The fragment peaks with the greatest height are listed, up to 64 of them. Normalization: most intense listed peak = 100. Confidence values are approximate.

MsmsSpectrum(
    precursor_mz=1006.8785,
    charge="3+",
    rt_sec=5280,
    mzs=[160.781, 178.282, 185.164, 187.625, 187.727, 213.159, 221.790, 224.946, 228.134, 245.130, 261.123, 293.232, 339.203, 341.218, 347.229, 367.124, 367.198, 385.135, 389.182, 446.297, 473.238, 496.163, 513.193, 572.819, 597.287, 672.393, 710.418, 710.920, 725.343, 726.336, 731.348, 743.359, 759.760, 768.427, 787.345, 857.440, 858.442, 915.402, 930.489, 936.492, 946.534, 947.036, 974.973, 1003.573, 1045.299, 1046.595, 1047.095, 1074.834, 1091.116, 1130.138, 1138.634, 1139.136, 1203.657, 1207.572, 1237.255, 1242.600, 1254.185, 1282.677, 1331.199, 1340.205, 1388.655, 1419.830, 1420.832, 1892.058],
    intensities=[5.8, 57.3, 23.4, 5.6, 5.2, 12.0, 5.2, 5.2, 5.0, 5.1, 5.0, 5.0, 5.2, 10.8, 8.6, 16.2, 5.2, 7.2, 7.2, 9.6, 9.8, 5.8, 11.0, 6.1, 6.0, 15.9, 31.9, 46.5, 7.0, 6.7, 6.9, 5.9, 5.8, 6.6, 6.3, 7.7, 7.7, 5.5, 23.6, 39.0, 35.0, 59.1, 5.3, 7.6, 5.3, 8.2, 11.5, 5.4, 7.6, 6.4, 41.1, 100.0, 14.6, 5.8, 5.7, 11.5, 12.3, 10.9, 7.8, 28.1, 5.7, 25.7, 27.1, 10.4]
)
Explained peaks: [(347.229, "y3 +SIK"), (446.297, "y4 +V"), (672.393, "y6 +PE"), (1420.832, "y13"), (710.920, "y13^2+"), (768.427, "y14^2+ +D"), (947.036, "y17^2+ +PFL"), (1003.573, "y18^2+ +L"), (1047.095, "y19^2+ +S"), (1139.136, "y21^2+ +PS"), (1203.657, "y22^2+ +E"), (1254.185, "y23^2+ +T"), (1282.677, "y24^2+ +G"), (213.159, "b2 +LV"), (341.218, "b3 +Q"), (1130.138, "y21-H2O^2+"), (1331.199, "y25-NH3^2+"), (725.343, "b7-NH3"), (185.164, "a2"), (228.134, "VQ internal"), (245.130, "PF internal"), (473.238, "PFLD internal")]
Top hit: LVQNGTEPSSLPFLDPN[+0.9840]ARPLVPEVSIK - fair, 65% or LVQN[+0.9840]GTEPSSLPFLDPNARPLVPEVSIK - speculative, 5% or none of these - speculative, 30%
Too few site-determining ions to place the modification firmly.

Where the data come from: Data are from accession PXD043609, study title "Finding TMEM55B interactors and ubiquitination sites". The sample comes from Homo sapiens. Recorded for this sample: strain: U2OS; material: cells; genotype: overexpression of TMEM55B-GFP; extract: GFP immunoprecipitation, gel bands. The proteins underwent trypsin digestion. Run on Orbitrap Fusion Lumos, fragmented with HCD.